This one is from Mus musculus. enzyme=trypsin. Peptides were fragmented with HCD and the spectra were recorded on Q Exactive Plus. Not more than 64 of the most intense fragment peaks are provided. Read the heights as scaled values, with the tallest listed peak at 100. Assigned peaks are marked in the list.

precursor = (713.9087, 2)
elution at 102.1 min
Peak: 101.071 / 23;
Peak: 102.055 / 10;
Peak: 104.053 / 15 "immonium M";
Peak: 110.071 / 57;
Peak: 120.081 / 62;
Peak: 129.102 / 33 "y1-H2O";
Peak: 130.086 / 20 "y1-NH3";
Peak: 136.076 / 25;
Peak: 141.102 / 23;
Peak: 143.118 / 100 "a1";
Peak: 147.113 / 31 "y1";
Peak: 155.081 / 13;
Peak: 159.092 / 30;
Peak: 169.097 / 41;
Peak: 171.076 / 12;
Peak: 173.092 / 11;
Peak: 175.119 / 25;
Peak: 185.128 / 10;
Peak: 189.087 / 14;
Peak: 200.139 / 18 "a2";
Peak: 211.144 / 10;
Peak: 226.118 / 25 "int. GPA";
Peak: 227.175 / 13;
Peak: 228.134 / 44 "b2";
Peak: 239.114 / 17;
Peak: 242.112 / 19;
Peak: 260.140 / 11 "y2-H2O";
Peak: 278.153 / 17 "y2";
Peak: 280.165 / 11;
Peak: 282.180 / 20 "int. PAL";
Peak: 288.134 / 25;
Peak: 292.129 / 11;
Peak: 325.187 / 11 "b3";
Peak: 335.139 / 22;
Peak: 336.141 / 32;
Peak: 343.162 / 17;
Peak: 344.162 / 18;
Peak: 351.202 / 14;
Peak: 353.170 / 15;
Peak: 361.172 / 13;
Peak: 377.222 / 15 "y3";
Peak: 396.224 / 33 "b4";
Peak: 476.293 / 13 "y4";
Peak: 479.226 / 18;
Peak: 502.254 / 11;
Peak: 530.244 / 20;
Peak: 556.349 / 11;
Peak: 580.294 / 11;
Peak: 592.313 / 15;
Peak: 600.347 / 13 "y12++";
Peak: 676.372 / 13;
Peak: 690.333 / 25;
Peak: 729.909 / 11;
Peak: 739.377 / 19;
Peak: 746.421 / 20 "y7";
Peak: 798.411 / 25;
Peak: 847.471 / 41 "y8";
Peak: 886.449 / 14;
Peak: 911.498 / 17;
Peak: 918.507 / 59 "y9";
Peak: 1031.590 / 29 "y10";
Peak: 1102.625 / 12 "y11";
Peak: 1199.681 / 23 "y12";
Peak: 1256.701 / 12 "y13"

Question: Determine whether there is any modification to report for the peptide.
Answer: Yes. To report: carbamidomethylation on the N-terminus.

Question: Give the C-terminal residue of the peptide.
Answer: The residue is lysine (K).

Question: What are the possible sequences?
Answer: (cam)-LGPALATGNVVVMK
ID confidence: probable, 85%

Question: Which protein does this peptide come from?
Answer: Aldehyde dehydrogenase, mitochondrial (Aldh2, P47738), residues 198 to 211.